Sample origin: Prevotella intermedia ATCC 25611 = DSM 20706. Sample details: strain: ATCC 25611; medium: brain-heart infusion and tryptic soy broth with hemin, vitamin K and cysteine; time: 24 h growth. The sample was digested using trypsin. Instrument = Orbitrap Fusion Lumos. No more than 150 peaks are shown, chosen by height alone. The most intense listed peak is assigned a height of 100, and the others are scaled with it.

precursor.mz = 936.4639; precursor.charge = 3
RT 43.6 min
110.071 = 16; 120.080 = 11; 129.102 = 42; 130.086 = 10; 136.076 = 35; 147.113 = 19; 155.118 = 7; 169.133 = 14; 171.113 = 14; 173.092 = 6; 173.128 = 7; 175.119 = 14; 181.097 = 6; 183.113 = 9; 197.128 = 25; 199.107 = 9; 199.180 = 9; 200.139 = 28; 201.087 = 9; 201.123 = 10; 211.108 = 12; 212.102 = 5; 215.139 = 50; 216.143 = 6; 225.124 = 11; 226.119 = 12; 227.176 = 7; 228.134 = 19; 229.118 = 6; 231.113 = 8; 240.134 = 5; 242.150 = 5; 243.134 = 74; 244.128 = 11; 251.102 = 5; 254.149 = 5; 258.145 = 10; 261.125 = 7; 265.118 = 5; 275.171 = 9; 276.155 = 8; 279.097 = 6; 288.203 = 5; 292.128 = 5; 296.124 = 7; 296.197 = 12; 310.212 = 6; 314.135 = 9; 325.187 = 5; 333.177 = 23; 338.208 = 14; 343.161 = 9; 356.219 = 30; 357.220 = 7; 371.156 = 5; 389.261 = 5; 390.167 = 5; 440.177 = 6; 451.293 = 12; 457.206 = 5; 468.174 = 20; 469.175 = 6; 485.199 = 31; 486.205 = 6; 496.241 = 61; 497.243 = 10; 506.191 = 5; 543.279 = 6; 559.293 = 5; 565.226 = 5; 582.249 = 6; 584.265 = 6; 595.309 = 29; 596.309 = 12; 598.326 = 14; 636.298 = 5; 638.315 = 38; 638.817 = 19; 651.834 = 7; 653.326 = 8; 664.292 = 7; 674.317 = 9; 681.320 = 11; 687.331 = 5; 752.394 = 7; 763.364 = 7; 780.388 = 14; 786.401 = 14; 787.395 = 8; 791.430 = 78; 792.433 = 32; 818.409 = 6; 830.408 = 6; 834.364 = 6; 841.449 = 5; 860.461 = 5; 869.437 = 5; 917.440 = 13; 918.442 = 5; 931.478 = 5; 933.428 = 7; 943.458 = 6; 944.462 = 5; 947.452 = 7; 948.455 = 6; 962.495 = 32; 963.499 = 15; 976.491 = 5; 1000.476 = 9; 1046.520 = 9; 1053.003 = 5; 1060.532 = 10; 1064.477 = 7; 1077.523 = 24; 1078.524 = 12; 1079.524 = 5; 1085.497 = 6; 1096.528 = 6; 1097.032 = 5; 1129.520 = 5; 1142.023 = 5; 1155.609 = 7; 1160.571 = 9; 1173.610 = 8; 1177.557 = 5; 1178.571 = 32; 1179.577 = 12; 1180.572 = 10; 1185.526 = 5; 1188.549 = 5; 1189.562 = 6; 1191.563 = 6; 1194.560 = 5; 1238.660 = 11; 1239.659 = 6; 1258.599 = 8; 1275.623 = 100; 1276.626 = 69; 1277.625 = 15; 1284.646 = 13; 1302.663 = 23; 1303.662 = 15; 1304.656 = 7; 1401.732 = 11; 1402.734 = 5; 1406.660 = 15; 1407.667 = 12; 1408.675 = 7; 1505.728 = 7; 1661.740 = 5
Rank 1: ELLLM[Oxidation]SGVDKAEVMPTDGNPVVYGEK
Probability: 99%
Modified residues: oxidation on M5
Molecular formula: C122H199N29O42S2
Theoretical neutral mass: 2806.3769 Da
Precursor mass error: -2.5 ppm
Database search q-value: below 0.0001
Observed mass: 2806.370 Da
Matched peaks: 129.102 y1-H2O | 130.086 y1-NH3 | 136.076 imm. Y | 147.113 y1 | 169.133 int PV-CO | 171.113 int PT-CO | 173.092 int AE-CO | 181.097 int PT-H2O | 197.128 int PV | 199.107 int PT | 199.180 int LL-CO | 200.139 int KA | 201.087 int AE | 201.123 int EV-CO | 211.108 int EV-H2O | 212.102 int NP | 215.139 a2 | 216.143 a2 iso1 | 225.124 b2-H2O | 227.176 int LL | 229.118 int EV | 243.134 b2 | 244.128 int DK | 258.145 y2-H2O | 261.125 int LM[Oxidation] | 276.155 y2 | 296.124 int PTD-H2O | 296.197 int PVV | 314.135 int PTD | 333.177 y3 | 338.208 b3-H2O | 356.219 b3 | 357.220 b3 iso1 | 371.156 int PTDG | 451.293 b4-H2O | 485.199 int PTDGN | 486.205 int PTDGN iso1 | 496.241 y4 | 497.243 y4 iso1 | 543.279 b10-NH3^2 | 582.249 int PTDGNP | 595.309 y5 | 596.309 y5 iso1 | 598.326 b5-H2O | 638.315 y12^2 | 638.817 y12^2 iso1 | 651.834 b12^2 | 791.430 y7 | 792.433 y7 iso1 | 841.449 b8-H2O | 943.458 b18-NH3^2 | 962.495 y9 | 963.499 y9 iso1 | 1000.476 b19-NH3^2 | 1077.523 y10 | 1078.524 y10 iso1 | 1079.524 y10 iso2 | 1096.528 y21^2 | 1097.032 y21^2 iso1 | 1155.609 b11-H2O | 1173.610 b11 | 1178.571 y11 | 1179.577 y11 iso1 | 1180.572 y11 iso2 | 1238.660 b12-CH4SO | 1239.659 b12-CH4SO iso1 | 1258.599 y12-NH3 | 1275.623 y12 | 1276.626 y12 iso1 | 1277.625 y12 iso2 | 1284.646 b12-H2O | 1302.663 b12 | 1303.662 b12 iso1 | 1304.656 b12 iso2 | 1401.732 b13 | 1402.734 b13 iso1 | 1406.660 y13 | 1407.667 y13 iso1 | 1408.675 y13 iso2 | 1505.728 y14